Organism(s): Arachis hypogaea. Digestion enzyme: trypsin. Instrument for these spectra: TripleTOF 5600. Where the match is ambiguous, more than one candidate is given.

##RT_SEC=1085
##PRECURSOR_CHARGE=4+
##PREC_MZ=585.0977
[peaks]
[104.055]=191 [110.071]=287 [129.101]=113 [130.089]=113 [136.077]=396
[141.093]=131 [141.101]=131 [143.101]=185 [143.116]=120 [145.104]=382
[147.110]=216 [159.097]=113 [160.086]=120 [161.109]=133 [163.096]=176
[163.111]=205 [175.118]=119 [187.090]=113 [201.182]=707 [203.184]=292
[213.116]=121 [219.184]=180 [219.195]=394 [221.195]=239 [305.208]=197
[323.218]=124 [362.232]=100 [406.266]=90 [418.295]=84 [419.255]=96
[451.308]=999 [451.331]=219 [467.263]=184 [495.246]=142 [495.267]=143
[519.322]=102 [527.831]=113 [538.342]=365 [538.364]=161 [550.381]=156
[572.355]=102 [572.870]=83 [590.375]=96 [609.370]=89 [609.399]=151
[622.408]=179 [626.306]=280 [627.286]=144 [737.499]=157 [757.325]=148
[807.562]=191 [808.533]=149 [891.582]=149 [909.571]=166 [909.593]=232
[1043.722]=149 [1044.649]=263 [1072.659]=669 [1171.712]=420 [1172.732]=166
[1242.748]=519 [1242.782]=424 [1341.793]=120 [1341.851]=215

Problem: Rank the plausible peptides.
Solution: [+304.2054]-K[+304.2054]ATYVAVMQQASK[+304.2054] (99%)

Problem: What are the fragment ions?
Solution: y2 = 538.34 | y3 = 609.40 | b1 = 737.50 | b3 = 909.59 | b4 = 1072.66 | b5 = 1171.71 | b6 = 1242.78 | b7 = 1341.85 | b3-H2O = 891.58 | b4-H2O²⁺ = 527.83 | M immonium = 104.06 | Y immonium = 136.08

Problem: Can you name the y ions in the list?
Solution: y2 and y3.

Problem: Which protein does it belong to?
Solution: Aminopeptidase (Ahy_A08g038721, A0A445BU74), residues 703 to 715; it is shared, with other genes numbering 2.

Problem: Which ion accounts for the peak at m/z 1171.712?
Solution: m/z 1171.712 is labelled b5, which refers to the first 5 residues (KATYV), charge 1+.

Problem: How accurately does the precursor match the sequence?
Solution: The theoretical value, m/z 585.0986, yields a relative error of -1.6 ppm.